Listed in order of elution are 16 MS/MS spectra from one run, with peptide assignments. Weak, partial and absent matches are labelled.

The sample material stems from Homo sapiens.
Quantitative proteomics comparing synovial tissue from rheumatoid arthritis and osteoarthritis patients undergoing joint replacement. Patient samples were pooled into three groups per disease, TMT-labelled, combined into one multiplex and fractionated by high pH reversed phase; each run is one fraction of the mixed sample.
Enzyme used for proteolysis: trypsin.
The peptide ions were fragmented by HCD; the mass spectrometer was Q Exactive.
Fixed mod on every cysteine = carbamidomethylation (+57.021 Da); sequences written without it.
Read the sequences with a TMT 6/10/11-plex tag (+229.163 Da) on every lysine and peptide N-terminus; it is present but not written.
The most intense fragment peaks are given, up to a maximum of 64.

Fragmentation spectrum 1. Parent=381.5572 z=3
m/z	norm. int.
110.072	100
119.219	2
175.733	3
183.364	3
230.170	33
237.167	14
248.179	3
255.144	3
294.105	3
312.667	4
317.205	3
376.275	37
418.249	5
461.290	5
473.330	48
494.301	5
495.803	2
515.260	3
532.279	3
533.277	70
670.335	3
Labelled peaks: y1 = 376.275; y2 = 473.330; y2(2+) = 237.167; b5 = 670.335; tag ion = 230.170
Sequence: GPDGNPK [30%]; another sequence or form [70%]

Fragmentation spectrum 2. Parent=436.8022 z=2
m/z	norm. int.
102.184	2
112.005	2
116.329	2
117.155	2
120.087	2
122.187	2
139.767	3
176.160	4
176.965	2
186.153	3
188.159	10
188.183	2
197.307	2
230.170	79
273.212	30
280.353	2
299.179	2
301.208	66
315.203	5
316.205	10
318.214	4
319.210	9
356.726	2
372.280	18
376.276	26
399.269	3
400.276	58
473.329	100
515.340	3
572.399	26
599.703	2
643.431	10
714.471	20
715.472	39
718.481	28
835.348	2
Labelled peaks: none
Sequence: no peptide assigned

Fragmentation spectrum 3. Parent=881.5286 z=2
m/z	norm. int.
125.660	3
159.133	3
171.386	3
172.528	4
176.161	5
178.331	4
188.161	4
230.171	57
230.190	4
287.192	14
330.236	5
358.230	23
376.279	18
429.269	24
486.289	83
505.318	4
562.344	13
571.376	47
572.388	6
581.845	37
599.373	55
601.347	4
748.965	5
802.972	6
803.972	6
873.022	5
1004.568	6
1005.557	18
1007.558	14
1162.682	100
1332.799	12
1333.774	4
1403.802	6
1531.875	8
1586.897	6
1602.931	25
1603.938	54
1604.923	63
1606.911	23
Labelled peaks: none
Sequence: not identified

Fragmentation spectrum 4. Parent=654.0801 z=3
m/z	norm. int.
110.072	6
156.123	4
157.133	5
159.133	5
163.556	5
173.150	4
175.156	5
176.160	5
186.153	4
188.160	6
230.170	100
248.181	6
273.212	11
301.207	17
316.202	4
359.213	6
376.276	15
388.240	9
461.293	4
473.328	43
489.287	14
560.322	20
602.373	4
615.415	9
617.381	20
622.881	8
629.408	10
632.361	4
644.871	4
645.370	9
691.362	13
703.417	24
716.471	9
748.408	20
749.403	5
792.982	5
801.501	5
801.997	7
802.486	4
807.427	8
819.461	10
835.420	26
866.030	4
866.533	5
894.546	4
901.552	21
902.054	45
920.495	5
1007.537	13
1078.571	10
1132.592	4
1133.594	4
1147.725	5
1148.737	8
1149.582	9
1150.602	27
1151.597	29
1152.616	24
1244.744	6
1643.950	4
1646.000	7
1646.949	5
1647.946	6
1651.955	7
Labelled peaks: y1 = 376.276; y4 = 703.417; y6 = 1147.725; y7 = 1244.744; y7(2+) = 622.881; y8(2+) = 801.501; b1 = 359.213; b2 = 716.471; b5(2+) = 629.408; b8(2+) = 792.982; tag ion = 230.170; y8(2+)+i = 801.997
Sequence: EKPSKPTEK [90%]

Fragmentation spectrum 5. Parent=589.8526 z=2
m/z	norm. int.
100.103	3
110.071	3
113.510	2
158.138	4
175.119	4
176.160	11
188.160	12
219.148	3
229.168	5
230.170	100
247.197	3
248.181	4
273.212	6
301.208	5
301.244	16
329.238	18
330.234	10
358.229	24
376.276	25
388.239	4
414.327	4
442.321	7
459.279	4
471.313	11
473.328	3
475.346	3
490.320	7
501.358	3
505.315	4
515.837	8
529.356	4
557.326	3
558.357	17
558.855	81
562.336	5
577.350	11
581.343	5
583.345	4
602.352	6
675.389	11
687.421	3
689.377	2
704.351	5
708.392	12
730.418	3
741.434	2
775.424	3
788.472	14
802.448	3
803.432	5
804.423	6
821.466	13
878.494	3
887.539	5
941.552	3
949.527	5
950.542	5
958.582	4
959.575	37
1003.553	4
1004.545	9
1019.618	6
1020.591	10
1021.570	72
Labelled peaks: y1 = 376.276; y2 = 475.346; y6 = 878.494; b1 = 301.208; b2 = 388.239; b3 = 459.279; b5 = 704.351; b6 = 803.432; a1 = 273.212; precursor-17(2+) = 581.343; tag ion = 230.170
Sequence: ASAMNVK [90%]

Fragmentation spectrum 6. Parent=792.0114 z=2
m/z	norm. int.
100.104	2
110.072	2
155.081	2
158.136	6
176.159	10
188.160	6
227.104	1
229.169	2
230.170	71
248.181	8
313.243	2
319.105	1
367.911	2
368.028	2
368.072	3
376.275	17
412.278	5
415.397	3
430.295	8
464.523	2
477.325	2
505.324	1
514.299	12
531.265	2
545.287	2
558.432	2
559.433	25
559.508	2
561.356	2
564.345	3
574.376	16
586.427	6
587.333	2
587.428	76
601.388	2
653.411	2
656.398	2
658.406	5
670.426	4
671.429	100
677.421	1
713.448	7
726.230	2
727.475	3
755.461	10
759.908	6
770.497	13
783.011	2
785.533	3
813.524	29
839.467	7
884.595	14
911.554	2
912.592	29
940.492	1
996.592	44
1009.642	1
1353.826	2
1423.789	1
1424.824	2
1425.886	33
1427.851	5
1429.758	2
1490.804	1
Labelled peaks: y1 = 376.275; y2 = 477.325; y3 = 574.376; y4 = 671.429; y5 = 770.497; y7 = 996.592; b1 = 587.428; b3 = 813.524; b4 = 912.592; b5 = 1009.642; b5(2+) = 505.324; y4-18 = 653.411; a1 = 559.433; a3 = 785.533; a4 = 884.595; precursor-18(2+) = 783.011; internal PE = 227.104; tag ion = 230.170
Sequence: KPEVPPTK [99%]

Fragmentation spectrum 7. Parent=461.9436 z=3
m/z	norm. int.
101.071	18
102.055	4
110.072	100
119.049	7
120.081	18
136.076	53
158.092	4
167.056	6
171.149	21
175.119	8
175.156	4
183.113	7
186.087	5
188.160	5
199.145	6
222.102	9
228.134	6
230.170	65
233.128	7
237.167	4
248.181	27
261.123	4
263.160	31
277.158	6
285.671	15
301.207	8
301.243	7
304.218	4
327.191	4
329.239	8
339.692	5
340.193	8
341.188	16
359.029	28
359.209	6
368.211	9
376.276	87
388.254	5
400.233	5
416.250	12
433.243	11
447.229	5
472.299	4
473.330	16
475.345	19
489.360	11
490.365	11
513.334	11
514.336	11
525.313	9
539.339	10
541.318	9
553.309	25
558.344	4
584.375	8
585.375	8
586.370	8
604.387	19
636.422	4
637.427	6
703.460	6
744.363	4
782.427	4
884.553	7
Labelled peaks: y1 = 376.276; y2 = 475.345; y3 = 604.387; y4 = 703.460; b1 = 416.250; b2 = 553.309; b2(2+) = 277.158; b3(2+) = 341.188; a1 = 388.254; a2 = 525.313; imm. Q = 101.071; imm. E = 102.055; imm. H = 110.072; tag ion = 230.170
Sequence: WHQVEVK [99%]

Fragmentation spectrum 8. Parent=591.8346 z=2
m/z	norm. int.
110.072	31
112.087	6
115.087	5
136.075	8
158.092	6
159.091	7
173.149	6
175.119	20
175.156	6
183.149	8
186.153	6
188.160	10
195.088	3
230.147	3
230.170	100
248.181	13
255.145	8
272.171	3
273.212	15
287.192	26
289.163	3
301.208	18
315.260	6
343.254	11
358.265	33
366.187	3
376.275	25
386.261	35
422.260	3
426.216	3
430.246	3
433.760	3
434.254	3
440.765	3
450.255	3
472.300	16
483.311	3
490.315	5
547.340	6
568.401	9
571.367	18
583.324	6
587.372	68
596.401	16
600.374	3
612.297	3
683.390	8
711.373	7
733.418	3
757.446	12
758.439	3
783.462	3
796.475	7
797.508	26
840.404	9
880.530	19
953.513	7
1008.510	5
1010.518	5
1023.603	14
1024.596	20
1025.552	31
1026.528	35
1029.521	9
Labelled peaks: y1 = 175.119; y3 = 289.163; y4 = 426.216; y5 = 612.297; y6 = 711.373; y7 = 840.404; b1 = 343.254; b2 = 472.300; b3 = 571.367; b4 = 757.446; y1-17 = 158.092; a1 = 315.260; precursor-17(2+) = 583.324; imm. H = 110.072; imm. R-17 = 112.087; imm. W = 159.091; tag ion = 230.170
Sequence: LEVWHGGR [99%]
Another precursor seems to contribute: GVPIPNK (2+, m/z 591.89): y1 = 376.275; b2 = 386.261; b3 = 483.311; y3 = 587.372; b4 = 596.401; y5 = 797.508

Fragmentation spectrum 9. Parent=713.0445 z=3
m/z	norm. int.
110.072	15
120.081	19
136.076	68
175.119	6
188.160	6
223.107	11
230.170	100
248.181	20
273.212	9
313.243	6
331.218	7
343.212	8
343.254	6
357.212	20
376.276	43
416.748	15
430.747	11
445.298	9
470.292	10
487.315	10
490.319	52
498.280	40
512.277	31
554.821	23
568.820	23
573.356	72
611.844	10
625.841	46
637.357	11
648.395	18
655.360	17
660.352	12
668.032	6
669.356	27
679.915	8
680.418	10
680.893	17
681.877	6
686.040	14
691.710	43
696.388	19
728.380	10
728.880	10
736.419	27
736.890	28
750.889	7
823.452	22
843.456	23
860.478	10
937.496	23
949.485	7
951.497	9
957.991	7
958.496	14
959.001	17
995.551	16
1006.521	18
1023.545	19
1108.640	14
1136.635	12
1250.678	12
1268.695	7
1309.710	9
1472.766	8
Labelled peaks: y1 = 376.276; y2 = 490.319; y3 = 637.357; b1 = 331.218; b2 = 487.315; b4(2+) = 357.212; b5 = 860.478; b5(2+) = 430.747; b6 = 1023.545; b6(2+) = 512.277; b7 = 1136.635; b7(2+) = 568.820; b8 = 1250.678; b8(2+) = 625.841; b9(2+) = 669.356; b10(2+) = 750.889; y3-64 = 573.356; y4-64 = 736.419; y5-64 = 823.452; y6-64 = 937.496; b2-17 = 470.292; b4-17 = 696.388; b5-17 = 843.456; b6-17 = 1006.521; b9-18(2+) = 660.352; a6 = 995.551; a7 = 1108.640; precursor-64(3+) = 691.710; imm. F = 120.081; imm. Y = 136.076; tag ion = 230.170
Sequence: TRPEFYLNSYM[Oxidation]NK [99%]

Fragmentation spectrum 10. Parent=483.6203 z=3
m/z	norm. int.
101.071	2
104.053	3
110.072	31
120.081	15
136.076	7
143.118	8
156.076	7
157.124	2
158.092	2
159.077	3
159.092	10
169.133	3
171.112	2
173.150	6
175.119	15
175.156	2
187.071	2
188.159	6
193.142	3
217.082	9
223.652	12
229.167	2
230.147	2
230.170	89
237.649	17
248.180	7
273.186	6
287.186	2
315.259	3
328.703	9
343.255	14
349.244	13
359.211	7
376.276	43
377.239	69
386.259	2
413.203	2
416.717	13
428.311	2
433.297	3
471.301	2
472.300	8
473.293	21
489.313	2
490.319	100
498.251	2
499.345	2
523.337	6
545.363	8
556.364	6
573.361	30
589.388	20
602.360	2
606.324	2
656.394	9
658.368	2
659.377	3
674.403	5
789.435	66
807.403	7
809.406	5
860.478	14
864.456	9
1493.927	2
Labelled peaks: y1 = 376.276; y2 = 490.319; y3 = 589.388; b1 = 377.239; b3 = 573.361; b4 = 674.403; b5 = 789.435; b6 = 860.478; y2-17 = 473.293; b4-18 = 656.394; a1 = 349.244; a3 = 545.363; internal AV-28 = 143.118; internal DA-28 = 159.077; internal AV = 171.112; internal DA = 187.071; internal TD = 217.082; internal PVTD = 413.203; imm. F = 120.081; tag ion = 230.170
Sequence: FPVTDAVNK [99%]

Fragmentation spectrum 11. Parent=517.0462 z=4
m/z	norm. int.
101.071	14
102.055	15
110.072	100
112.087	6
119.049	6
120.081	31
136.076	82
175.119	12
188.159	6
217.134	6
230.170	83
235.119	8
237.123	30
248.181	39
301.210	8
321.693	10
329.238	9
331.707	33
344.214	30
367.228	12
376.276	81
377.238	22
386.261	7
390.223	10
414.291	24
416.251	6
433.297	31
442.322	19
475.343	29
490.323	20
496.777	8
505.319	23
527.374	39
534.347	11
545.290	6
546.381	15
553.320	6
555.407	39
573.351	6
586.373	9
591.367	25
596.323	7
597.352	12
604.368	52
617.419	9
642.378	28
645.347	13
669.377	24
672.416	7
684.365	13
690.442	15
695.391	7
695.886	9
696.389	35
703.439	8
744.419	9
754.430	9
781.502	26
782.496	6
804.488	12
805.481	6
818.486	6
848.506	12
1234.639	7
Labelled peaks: y1 = 376.276; y2 = 505.319; y3 = 642.378; y3(2+) = 321.693; y4(2+) = 390.223; y7(2+) = 496.777; y8(2+) = 553.320; b1 = 377.238; b2 = 490.323; b3 = 604.368; b4 = 703.439; imm. Q = 101.071; imm. E = 102.055; imm. H = 110.072; imm. F = 120.081; tag ion = 230.170
Sequence: FLNVQELAAAHHEK [99%]

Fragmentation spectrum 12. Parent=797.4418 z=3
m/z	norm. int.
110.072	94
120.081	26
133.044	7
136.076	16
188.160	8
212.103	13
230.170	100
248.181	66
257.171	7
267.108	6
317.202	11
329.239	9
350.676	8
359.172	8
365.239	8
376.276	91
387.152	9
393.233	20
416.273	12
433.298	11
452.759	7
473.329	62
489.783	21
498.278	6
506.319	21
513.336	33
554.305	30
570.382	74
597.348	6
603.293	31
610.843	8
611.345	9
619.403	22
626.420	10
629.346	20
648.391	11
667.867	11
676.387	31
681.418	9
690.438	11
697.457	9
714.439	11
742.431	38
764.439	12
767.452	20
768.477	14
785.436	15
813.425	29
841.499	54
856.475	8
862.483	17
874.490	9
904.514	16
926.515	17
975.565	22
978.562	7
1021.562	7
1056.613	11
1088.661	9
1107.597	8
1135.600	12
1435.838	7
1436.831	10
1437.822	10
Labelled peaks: y1 = 376.276; y2 = 473.329; y3 = 570.382; y7 = 1056.613; b1 = 317.202; b5 = 629.346; b6 = 742.431; b7 = 841.499; b8 = 978.562; b8(2+) = 489.783; b9 = 1107.597; b9(2+) = 554.305; b10(2+) = 610.843; b11(2+) = 667.867; y4-17 = 681.418; a6 = 714.439; internal NP = 212.103; internal HE = 267.108; internal PNF = 359.172; imm. H = 110.072; imm. F = 120.081; tag ion = 230.170; b10(2+)+i = 611.345
Sequence: SPAGSIVHELNPNFQPPK [90%]

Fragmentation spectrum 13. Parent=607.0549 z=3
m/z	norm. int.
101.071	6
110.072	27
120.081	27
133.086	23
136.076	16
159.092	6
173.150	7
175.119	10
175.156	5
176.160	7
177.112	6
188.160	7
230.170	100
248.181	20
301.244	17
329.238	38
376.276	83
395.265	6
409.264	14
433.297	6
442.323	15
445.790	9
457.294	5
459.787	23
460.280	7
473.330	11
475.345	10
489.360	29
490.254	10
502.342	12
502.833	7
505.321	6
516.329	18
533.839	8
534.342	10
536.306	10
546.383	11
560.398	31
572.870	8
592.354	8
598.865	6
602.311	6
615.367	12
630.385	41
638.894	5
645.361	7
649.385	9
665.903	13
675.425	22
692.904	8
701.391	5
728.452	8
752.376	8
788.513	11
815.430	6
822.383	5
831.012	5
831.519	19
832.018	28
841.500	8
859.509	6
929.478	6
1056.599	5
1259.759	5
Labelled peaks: y1 = 376.276; y2 = 489.360; y3 = 560.398; y4 = 675.425; y5 = 788.513; b3(2+) = 409.264; b4(2+) = 459.787; b5(2+) = 516.329; b6(2+) = 572.870; b7 = 1259.759; b7(2+) = 630.385; b8(2+) = 665.903; tag ion = 230.170
Sequence: TKETLLDAIK [99%]

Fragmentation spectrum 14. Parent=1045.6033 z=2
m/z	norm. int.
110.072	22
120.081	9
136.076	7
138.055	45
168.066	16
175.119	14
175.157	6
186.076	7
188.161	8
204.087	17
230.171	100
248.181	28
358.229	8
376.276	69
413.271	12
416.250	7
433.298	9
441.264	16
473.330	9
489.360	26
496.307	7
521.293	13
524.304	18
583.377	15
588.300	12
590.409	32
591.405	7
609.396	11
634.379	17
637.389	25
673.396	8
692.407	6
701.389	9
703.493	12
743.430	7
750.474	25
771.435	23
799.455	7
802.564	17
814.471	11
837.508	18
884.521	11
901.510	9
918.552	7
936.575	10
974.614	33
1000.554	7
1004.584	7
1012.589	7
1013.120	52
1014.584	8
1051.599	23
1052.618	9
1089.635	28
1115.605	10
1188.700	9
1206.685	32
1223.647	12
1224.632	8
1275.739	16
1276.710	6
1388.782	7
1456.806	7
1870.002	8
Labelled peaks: y1 = 175.119; y9 = 1012.589; y11 = 1206.685; b1 = 358.229; b2 = 521.293; b3 = 634.379; b4 = 771.435; b5 = 884.521; imm. H = 110.072; imm. Y = 136.076; tag ion = 230.171
Sequence: QYLHLPPEIVPASLQR [90%]

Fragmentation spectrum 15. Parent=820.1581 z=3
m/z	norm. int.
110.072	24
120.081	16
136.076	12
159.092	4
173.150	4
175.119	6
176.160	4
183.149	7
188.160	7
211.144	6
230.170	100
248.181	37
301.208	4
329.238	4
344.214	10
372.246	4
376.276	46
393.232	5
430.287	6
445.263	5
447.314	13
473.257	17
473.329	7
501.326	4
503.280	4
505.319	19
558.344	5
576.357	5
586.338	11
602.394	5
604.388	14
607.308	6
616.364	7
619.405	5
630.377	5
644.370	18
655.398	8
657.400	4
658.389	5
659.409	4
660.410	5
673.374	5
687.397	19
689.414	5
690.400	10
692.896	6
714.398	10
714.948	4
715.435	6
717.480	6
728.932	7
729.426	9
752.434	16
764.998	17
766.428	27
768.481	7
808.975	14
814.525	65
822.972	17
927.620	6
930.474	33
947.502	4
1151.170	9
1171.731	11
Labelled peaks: y1 = 376.276; y2 = 505.319; y3 = 604.388; y5 = 814.525; y8 = 1171.731; y9(2+) = 764.998; b1 = 344.214; b2 = 473.257; b3 = 586.338; b4 = 714.398; b6 = 930.474; b7(2+) = 644.370; b8(2+) = 692.896; b9(2+) = 766.428; b10(2+) = 822.972; a2 = 445.263; a3 = 558.344; internal IP-28 = 183.149; internal IP = 211.144; imm. F = 120.081; tag ion = 230.170
Sequence: NELQTDKPFIPLVEK [99%]

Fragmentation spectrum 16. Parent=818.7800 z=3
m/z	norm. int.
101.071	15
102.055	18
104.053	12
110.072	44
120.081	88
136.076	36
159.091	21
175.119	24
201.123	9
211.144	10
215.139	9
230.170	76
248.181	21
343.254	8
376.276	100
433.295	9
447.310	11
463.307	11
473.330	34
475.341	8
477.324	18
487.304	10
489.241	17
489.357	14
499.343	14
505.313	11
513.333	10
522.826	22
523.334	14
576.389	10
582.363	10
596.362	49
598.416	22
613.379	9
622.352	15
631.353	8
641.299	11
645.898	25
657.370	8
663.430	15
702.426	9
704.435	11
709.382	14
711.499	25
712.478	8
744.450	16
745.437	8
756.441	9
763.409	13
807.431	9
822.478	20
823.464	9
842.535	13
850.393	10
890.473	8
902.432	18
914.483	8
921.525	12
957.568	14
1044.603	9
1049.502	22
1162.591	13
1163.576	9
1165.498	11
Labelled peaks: y1 = 376.276; y2 = 475.341; y3 = 576.389; y4 = 663.430; b3 = 499.343; b4 = 598.416; b5 = 711.499; b6 = 842.535; b7 = 957.568; imm. Q = 101.071; imm. M = 104.053; imm. F = 120.081; tag ion = 230.170
Sequence: VAVVLMDTQGAFDSQSTVK [95%]